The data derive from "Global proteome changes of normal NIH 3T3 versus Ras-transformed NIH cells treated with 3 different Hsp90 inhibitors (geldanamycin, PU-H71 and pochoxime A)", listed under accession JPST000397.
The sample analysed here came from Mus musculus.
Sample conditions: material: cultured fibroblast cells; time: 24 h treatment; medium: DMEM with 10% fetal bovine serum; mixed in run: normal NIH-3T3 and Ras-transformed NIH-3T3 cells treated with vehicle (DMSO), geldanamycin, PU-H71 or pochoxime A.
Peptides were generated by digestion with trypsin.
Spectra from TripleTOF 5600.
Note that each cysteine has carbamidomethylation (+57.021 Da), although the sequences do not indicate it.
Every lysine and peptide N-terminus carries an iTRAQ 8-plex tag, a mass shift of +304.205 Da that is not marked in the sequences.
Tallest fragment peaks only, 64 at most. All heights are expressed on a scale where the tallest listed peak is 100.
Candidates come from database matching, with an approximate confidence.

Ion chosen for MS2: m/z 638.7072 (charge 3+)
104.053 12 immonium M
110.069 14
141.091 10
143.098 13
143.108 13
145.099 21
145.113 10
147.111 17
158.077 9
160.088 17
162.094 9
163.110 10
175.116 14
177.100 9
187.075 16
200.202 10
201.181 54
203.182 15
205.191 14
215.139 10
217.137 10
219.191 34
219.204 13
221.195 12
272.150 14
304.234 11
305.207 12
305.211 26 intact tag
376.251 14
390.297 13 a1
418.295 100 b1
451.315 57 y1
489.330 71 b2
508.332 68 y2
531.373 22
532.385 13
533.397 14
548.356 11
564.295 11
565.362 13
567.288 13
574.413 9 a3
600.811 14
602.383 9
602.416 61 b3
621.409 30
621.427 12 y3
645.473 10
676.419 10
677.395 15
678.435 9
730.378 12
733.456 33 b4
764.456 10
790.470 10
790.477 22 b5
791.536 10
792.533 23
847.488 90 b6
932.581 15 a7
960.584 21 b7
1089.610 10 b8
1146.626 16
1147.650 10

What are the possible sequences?
#1 LALMGGLEGFLGK (prob. 90%)

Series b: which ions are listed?
b1, b2, b3, b4, b5, b6, b7 and b8.

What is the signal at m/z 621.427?
The signal at m/z 621.427 is annotated y3: the last 3 residues (LGK), charge 1+.